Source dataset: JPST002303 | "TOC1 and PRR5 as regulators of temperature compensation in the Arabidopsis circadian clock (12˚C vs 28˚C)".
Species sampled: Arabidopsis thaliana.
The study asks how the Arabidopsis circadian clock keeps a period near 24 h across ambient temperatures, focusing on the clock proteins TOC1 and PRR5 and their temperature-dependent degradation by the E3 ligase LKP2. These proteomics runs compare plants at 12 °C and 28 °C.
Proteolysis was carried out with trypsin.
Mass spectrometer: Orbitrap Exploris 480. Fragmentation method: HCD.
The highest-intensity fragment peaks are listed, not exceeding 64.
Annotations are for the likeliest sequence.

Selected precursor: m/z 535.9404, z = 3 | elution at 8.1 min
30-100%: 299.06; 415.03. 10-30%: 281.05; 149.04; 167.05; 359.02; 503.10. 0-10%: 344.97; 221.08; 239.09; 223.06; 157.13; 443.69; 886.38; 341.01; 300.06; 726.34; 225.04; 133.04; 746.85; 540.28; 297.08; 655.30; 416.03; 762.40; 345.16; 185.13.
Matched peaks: {"y6": 762.40}
Plausible peptides: {"IGGASETEVSEKKDR": "low"}
Observed mass: 1604.799 Da